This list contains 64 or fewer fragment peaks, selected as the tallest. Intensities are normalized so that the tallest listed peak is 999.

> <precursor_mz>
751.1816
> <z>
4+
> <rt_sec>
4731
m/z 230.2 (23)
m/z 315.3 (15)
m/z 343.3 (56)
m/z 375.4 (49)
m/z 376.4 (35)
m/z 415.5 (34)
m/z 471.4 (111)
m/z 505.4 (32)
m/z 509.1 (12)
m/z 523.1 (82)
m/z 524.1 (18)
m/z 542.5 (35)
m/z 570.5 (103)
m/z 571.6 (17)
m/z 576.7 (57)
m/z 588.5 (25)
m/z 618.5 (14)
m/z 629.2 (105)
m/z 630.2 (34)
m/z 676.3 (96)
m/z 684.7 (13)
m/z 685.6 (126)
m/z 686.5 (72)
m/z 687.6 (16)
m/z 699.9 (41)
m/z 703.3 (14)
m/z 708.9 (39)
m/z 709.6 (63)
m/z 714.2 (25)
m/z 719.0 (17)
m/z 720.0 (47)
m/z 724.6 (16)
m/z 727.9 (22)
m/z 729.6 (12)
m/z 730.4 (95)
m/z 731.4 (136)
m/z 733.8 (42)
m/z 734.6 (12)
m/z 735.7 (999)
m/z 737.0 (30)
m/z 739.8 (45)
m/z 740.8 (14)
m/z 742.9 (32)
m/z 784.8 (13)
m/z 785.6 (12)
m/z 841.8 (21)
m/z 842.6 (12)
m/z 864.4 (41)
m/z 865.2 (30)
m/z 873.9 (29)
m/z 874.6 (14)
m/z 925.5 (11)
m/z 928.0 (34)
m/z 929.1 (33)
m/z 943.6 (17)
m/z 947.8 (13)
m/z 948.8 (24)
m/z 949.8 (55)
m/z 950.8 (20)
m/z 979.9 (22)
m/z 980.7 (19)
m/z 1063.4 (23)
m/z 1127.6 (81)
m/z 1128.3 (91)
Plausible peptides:
#1 [+229.1629]-K[+229.1629]LETNPDIK[+229.1629]PSNVEPM[+15.9949]EK[+229.1629] - 0.95
PTMs: a TMT 6/10/11-plex tag on the N-terminus, a TMT 6/10/11-plex tag on K1, a TMT 6/10/11-plex tag on K9, oxidation on M16 and a TMT 6/10/11-plex tag on K18
Precursor mass error: -0.1 ppm
Matched intensity: 20%
Bond coverage: 3 of 17
Protein: Guanine nucleotide-binding protein-like 3 (GNL3, Q9BVP2)
Location: 91-108
Organism: Homo sapiens
Stretches of unproven order: K1-N5, P6-E14, P15-M16, E17-K18
Fragment matches: 505.4 y2, 375.4 y4²⁺, 523.1 b5²⁺, 1127.6 b14²⁺, 731.4 y4-H2O, 570.5 b9-H2O³⁺, 629.2 b7²⁺ or y9-H2O²⁺, 685.6 b8²⁺ or y14-H2O³⁺

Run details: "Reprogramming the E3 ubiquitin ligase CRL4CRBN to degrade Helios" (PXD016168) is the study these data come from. Source species: Homo sapiens. The sample: run type: fraction series; strain: Jurkat; material: cells; health: T-cell acute lymphoblastic leukemia cell line; time: 4 hours; tmt channels: vehicle (DMSO) x3, ALV1 1 µM, ALV2 1 µM; fraction: 13. Proteins were subjected to digestion with trypsin. Setup: Orbitrap Fusion Lumos, CID. Fragment tolerance: 0.5 m/z.